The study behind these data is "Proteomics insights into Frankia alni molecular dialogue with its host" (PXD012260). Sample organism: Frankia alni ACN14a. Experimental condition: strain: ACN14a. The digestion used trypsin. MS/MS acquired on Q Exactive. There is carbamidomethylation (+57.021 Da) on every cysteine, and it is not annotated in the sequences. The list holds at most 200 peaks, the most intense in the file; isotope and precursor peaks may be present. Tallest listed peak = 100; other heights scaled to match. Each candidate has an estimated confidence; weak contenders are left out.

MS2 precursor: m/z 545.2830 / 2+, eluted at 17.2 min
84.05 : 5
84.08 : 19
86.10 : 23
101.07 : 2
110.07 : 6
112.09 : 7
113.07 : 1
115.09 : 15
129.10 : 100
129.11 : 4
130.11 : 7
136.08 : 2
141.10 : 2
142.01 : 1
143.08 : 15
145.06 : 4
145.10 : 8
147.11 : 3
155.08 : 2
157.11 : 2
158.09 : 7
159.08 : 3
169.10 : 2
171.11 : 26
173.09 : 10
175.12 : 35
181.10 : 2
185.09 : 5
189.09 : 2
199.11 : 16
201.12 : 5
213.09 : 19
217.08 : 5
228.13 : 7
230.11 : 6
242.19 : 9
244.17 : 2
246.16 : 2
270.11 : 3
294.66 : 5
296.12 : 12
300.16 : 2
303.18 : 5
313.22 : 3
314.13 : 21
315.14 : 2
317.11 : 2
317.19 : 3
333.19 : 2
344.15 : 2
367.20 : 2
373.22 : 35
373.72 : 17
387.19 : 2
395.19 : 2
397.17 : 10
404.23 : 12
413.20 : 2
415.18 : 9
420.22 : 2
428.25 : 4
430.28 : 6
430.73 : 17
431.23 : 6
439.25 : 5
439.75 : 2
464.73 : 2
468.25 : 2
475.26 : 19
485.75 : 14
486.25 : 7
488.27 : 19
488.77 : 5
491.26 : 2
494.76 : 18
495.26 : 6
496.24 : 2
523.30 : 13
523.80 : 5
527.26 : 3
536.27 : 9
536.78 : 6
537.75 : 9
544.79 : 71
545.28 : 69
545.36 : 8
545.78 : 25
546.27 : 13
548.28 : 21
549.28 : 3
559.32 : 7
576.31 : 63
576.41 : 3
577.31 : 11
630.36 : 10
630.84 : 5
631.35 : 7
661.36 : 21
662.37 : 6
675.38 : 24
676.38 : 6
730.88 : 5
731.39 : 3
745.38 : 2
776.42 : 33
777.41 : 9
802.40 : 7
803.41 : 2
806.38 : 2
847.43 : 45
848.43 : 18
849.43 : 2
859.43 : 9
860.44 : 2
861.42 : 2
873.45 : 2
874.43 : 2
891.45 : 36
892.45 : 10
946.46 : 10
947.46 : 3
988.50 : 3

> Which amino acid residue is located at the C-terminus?
R (arginine).

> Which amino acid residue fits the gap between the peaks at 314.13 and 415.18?
Between the peaks lies a gap of 101.05, matching threonine (T), for which the residue mass is 101.05.

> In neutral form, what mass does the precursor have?
Evaluating 2 × (m/z − 1.00728) gives 1088.551 Da.

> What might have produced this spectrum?
TPDTVTAASAR
P(correct): 99%
Alternatives: none

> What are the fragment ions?
* 112.09 = R-NH3 immonium
* 129.11 = R immonium
* 157.11 = y1-H2O
* 158.09 = y1-NH3
* 171.11 = a2
* 175.12 = y1
* 181.10 = b2-H2O
* 199.11 = b2
* 230.11 = int. AAS
* 246.16 = y2
* 296.12 = b3-H2O
* 314.13 = b3
* 315.14 = b3 isotope
* 333.19 = y3
* 387.19 = a4
* 397.17 = b4-H2O
* 404.23 = y4
* 413.20 = int. PDTV
* 415.18 = b4
* 475.26 = y5
* 485.75 = y10-H2O^2
* 486.25 = y10-H2O^2 isotope
* 494.76 = y10^2
* 495.26 = y10^2 isotope
* 496.24 = b5-H2O
* 536.27 = p-H2O^2
* 536.78 = p-H2O^2 isotope
* 545.28 = p^2
* 545.78 = p^2 isotope
* 576.31 = y6
* 577.31 = y6 isotope
* 675.38 = y7
* 676.38 = y7 isotope
* 776.42 = y8
* 873.45 = y9-H2O
* 874.43 = y9-NH3
* 891.45 = y9
* 988.50 = y10

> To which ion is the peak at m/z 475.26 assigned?
Ion y5 is the peak at m/z 475.26: the last 5 residues (AASAR), charge 1+.

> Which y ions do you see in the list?
y1, y2, y3, y4, y5, y6, y7, y8, y9 and y10.